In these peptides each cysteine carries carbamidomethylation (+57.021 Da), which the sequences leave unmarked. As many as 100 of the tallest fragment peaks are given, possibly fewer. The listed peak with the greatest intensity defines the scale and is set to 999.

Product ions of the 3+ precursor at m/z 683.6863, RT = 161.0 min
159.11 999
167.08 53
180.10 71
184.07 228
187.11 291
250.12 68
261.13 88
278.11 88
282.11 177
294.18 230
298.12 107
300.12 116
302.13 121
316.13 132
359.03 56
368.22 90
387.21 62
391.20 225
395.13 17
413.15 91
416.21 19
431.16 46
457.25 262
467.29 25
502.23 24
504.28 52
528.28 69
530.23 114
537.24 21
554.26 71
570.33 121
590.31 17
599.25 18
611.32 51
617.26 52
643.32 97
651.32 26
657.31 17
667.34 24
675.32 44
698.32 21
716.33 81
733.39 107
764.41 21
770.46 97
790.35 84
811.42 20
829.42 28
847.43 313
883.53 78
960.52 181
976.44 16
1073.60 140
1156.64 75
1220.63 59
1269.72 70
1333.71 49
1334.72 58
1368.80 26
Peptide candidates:
1. SVDPSMVLM[Oxidation]LLNYLYFK | near certain
Formula: C96H149N19O26S2
Bonds covered: 12 of 16
Protein match: Heparin cofactor 2 (LOC106580206, A0A1S3NM66)
Residues: 294-310
Protein's organism: Salmo salar
Observed mass: 2048.037 Da
Fragment ions: 294.18 (y_2 +FK), 457.25 (y_3 +Y), 570.33 (y_4 +L), 733.39 (y_5 +Y), 847.43 (y_6 +N), 960.52 (y_7 +L), 1073.60 (y_8 +L), 1220.63 (y_9 +M[Oxidation]), 1333.71 (y_10 +L), 187.11 (b_2 +SV), 302.13 (b_3 +D), 617.26 (b_6 +PSM), 716.33 (b_7 +V), 829.42 (b_8 +L), 976.44 (b_9 +M[Oxidation]), 1156.64 (y_9-64), 1269.72 (y_10-64), 599.25 (b_6-18), 698.32 (b_7-18), 159.11 (a_2), 250.12 (internal NY-28), 261.13 (internal LM[Oxidation]), 278.11 (internal NY), 282.11 (internal DPS-18), 298.12 (internal PSM-18), 300.12 (internal DPS), 316.13 (internal PSM), 391.20 (internal LNY), 431.16 (internal DPSM), 504.28 (internal LLNY), 528.28 (internal PSMVL), 554.26 (internal NYLY), 675.32 (internal PSMVLM[Oxidation]), 1334.72 (y_10 M+1)

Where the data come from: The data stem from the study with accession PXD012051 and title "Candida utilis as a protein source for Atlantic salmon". Sampled organism(s): Salmo salar. Sample details: material: blood plasma. Cleavage enzyme: trypsin. Analysis was carried out on Q Exactive.